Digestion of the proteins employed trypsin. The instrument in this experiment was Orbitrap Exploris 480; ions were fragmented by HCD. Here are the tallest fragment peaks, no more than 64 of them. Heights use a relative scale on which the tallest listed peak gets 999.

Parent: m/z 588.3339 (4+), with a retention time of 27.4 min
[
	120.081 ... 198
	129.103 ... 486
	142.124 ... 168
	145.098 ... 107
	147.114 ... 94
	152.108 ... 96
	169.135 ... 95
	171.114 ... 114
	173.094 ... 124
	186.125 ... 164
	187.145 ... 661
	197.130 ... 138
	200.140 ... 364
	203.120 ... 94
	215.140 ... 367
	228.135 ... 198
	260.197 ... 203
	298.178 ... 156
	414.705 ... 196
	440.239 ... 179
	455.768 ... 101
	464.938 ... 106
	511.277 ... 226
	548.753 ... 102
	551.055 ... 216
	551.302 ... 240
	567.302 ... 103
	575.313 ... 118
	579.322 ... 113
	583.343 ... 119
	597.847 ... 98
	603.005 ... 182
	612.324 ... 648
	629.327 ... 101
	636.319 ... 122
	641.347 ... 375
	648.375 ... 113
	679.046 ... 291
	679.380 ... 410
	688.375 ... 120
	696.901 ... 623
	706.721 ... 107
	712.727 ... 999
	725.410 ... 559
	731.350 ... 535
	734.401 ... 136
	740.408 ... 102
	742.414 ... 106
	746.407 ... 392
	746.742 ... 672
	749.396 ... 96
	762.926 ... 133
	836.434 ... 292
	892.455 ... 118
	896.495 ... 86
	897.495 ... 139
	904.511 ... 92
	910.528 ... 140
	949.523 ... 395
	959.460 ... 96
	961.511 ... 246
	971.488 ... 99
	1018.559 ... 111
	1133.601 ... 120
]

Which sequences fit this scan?
LTTLDEAVRADLAAGKLTAGHAR (0.90)

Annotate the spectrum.
mz,ion
440.239,y4
511.277,y5
612.324,y6
725.410,y7
910.528,y9
455.768,y9++
583.343,y12++
603.005,y18+++
961.511,y19++
641.347,y19+++
679.046,y20+++
712.727,y21+++
746.407,y22+++
215.140,b2
749.396,b15++
197.130,b2-H2O
298.178,b3-H2O
187.145,a2
145.098,int. TA-CO
171.114,int. AV
173.094,int. TA
186.125,int. GK
679.380,y20+++ M+1
746.742,y22+++ M+1